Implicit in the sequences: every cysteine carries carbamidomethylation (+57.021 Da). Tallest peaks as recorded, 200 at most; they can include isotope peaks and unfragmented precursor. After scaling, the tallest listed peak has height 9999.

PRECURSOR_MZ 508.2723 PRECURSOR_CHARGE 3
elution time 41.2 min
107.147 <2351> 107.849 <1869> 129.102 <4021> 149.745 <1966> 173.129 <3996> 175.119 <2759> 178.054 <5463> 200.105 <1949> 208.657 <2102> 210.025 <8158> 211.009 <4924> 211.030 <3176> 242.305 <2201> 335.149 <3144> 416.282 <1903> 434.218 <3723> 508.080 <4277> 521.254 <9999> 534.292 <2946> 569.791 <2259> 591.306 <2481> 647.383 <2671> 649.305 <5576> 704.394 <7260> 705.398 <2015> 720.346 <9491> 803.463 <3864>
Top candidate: KYELIGVAQSVCR
Match confidence: almost certain, 99%
Also possible: -
Calculated monoisotopic mass: 1521.7973 Da
Precursor error: -1.5 ppm
Intensity explained: 52%
Backbone bonds with an ion: 9 of 12
Order not shown by the fragments: K1-L4
Identified fragments:
175.119: y1
200.105: int. AQ
335.149: y2
434.218: y3
521.254: y4
534.292: b4
647.383: b5
649.305: y5
704.394: b6
705.398: b6 M+1
720.346: y6
803.463: b7

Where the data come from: The proteins had been digested by trypsin. Acquisition details: instrument Q Exactive, fragmentation HCD.